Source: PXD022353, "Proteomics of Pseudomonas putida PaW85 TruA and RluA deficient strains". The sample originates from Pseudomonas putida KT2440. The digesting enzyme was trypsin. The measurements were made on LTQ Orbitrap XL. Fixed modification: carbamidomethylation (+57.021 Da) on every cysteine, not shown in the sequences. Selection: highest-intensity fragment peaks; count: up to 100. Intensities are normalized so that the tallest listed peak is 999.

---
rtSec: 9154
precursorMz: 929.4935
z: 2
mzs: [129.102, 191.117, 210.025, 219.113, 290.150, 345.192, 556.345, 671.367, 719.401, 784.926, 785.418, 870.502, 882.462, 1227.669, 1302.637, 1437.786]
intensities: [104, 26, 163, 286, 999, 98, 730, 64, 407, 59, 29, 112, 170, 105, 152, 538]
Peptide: FAAMPIEEVAKDPQALK
Probability: 0.65
Close rivals: FAAMPLEEVAKDPQALK (0.25)
I/L variants: identical fragment masses.
Observed mass: 1856.972 Da
Ion assignments (top candidate):
b3	290.15
y5	556.35
y13	1437.79
y13^2+	719.40
b2	219.11
b12	1302.64
y8	870.50
y11	1227.67
y1-H2O	129.10
y6	671.37
y14^2+	784.93
a2	191.12